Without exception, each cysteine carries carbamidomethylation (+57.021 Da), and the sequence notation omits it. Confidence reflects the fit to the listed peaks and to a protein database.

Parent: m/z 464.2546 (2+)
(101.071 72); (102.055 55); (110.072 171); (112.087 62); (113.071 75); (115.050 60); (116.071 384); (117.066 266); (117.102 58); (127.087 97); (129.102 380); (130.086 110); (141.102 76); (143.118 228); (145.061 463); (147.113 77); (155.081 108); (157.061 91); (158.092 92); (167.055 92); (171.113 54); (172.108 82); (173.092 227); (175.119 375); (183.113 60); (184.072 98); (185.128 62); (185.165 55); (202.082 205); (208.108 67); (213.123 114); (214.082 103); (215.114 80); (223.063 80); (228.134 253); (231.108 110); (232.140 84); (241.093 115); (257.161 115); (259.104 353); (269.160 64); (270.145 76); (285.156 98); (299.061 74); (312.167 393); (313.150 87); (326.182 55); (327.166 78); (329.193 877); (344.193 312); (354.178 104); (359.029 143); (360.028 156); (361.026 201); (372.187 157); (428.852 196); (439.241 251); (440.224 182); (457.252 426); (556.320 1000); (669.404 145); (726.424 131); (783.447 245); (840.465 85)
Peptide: SGGGLVQPGR
How sure: 99%
PTMs: none
Chemical formula: C38H66N14O13
Error: +1.4 ppm
Explained intensity: 67%
Cleavages seen: 9 of 9
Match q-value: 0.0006
Peptide ends: one end was not made by the enzyme
Order taken from the database: none
Explained peaks: [(556.32, "y(5)"), (329.19, "y(3)"), (145.06, "b(2)"), (457.25, "y(4)"), (312.17, "y(3)-NH3"), (175.12, "y(1)"), (259.10, "b(4)"), (344.19, "a(5)"), (117.07, "a(2)"), (228.13, "internal VQ"), (439.24, "y(4)-H2O"), (783.45, "y(8)"), (143.12, "internal GL-CO"), (202.08, "b(3)"), (440.22, "y(4)-NH3"), (372.19, "b(5)"), (669.40, "y(6)"), (726.42, "y(7)"), (241.09, "b(4)-H2O"), (231.11, "a(4)"), (155.08, "internal PG"), (354.18, "b(5)-H2O"), (184.07, "b(3)-H2O"), (285.16, "internal GGGL"), (127.09, "internal PG-CO"), (158.09, "y(1)-NH3"), (840.47, "y(9)"), (232.14, "y(2)"), (215.11, "y(2)-NH3"), (101.07, "immonium Q"), (112.09, "immonium R-NH3"), (115.05, "internal GG"), (171.11, "internal GL")]

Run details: The sample was taken from Rattus norvegicus. Conditions of this sample: method: nanoLC-MS/MS, data-dependent acquisition, label-free. Proteins were cut into peptides with trypsin.